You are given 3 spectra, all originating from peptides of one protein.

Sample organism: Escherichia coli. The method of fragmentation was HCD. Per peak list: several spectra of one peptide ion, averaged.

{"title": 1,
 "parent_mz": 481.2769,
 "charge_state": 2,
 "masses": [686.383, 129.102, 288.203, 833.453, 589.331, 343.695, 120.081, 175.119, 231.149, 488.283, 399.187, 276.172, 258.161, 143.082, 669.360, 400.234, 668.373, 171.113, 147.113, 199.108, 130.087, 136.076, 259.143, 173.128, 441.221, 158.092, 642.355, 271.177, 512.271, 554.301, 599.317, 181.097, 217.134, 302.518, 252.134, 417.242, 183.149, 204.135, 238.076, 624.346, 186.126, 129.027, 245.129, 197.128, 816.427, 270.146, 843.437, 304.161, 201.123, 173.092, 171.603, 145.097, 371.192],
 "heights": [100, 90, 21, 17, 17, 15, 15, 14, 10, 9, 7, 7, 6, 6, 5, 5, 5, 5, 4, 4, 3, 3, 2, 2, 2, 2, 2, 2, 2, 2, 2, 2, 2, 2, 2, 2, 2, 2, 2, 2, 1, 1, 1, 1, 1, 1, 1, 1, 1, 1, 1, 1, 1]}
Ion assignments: y1 at 175.119 | y2 at 288.203 | y3 at 417.242 | y4 at 488.283 | y5 at 589.331 | y6 at 686.383 | y6(2+) at 343.695 | y7 at 833.453 | b2 at 276.172 | y1-NH3 at 158.092 | y2-NH3 at 271.177 | y6-H2O at 668.373 | y6-NH3 at 669.360 | y7-NH3 at 816.427 | b2-H2O at 258.161 | b2-NH3 at 259.143 | internal-TA-CO at 145.097 | internal-PT-CO at 171.113 | internal-TA at 173.092 | internal-PT-H2O at 181.097 | internal-PT at 199.108 | internal-FP-CO at 217.134 | internal-FP at 245.129 | internal-PTA-H2O at 252.134 | internal-PTA at 270.146 | internal-PTAE at 399.187 | internal-PTAEI at 512.271 | imm. F at 120.081
Putative peptide: KFPTAEIR, 99%

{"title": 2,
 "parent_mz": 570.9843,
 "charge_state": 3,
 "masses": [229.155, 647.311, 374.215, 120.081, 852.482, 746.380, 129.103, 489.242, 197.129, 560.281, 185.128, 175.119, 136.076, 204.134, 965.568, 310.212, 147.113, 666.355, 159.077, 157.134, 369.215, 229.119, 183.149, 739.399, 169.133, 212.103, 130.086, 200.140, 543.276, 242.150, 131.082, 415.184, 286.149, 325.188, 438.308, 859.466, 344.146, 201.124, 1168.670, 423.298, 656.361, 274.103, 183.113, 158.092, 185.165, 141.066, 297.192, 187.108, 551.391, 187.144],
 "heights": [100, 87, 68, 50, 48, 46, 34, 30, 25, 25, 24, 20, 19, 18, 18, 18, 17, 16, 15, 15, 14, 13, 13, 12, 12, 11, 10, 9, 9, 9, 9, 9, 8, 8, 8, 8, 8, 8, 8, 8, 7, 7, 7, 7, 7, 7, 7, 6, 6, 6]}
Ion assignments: y1 at 175.119 | y4 at 374.215 | y5 at 489.242 | y6 at 560.281 | y7 at 647.311 | y8 at 746.380 | y9 at 859.466 | y12 at 1168.670 | b2 at 229.119 | b3 at 344.146 | b4 at 415.184 | b5 at 543.276 | b7 at 739.399 | b8 at 852.482 | b9 at 965.568 | y1-NH3 at 158.092 | y3-NH3 at 286.149 | a2 at 201.124 | internal-SA-CO at 131.082 | internal-SA-H2O at 141.066 | internal-SA at 159.077 | internal-PV-CO at 169.133 | internal-VS at 187.108 | internal-PV at 197.129 | internal-AK at 200.140 | internal-SAD at 274.103 | internal-AKP at 297.192 | internal-PVL at 310.212 | internal-PVLI at 423.298 | internal-KPVL at 438.308
Putative peptide: IDDAKPVLIVSADAGAR, 99%

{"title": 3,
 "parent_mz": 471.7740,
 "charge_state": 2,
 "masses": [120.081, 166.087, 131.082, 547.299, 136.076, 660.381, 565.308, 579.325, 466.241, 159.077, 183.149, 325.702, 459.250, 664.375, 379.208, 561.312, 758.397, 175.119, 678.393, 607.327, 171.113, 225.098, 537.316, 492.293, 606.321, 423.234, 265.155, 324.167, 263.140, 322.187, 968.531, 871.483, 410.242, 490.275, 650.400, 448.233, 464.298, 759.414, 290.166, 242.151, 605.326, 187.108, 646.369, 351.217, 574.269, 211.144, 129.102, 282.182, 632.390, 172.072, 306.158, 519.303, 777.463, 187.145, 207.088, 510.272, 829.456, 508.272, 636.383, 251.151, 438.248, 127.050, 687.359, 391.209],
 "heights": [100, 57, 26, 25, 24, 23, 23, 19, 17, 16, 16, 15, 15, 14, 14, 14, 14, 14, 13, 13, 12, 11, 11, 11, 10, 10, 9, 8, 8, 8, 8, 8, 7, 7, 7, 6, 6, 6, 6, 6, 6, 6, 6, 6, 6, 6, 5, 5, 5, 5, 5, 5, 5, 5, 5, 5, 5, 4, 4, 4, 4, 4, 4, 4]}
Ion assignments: y1 at 166.087 | y2 at 265.155 | y8 at 829.456 | b2 at 171.113 | b3 at 242.151 | b5 at 492.293 | b6 at 579.325 | b6(2+) at 290.166 | b7 at 678.393 | b8 at 777.463 | b6-H2O at 561.312 | b7-H2O at 660.381 | a5 at 464.298 | a7 at 650.400 | internal-HSV-H2O at 306.158 | internal-AIH at 322.187 | internal-HSV at 324.167 | internal-GAIH at 379.208 | internal-HSVV at 423.234 | imm. F at 120.081
Putative peptide: IGAIHSVVF, 98%

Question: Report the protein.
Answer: Propionate--CoA ligase (prpE, P77495).

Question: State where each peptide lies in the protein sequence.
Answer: IGAIHSVVF (131-139), IDDAKPVLIVSADAGAR (151-167), KFPTAEIR (342-349).

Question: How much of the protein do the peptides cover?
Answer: The covered part amounts to 34 of 628 residues (5%).